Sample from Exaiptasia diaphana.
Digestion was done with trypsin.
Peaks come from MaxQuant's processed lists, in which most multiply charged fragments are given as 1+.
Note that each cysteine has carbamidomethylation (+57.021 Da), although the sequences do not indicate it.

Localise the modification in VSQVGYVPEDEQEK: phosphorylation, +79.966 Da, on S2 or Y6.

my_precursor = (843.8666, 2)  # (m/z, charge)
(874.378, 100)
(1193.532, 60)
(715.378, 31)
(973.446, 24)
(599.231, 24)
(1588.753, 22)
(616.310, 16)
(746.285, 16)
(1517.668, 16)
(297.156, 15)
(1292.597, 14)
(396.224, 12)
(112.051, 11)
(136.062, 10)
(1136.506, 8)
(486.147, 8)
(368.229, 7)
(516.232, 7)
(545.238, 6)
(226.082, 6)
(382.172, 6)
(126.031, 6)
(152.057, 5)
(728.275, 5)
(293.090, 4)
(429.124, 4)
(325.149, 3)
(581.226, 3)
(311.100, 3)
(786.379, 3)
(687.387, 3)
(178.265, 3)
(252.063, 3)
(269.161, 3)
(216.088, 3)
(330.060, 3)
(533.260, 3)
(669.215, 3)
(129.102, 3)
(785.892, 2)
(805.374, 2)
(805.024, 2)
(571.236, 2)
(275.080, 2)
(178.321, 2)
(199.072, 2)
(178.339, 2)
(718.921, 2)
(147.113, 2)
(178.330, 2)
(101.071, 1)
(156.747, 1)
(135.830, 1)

Modification site S2, peptide VS[+79.9663]QVGYVPEDEQEK. Evidence: y9 at 1136.506, y10 at 1193.532 and y11 at 1292.597. Fits S2. Does not fit Y6.

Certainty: confident, 99%
Assigned peaks: 101.071 Imm-Q; 129.102 y1-18; 147.113 y1; 297.156 b3-98; 396.224 b4-98; 516.232 y4-17; 533.260 y4; 599.231 int PEDEQ; 616.310 b6-98; 715.378 b7-98; 728.275 int PEDEQE; 874.378 y7; 973.446 y8; 1136.506 y9; 1193.532 y10; 1292.597 y11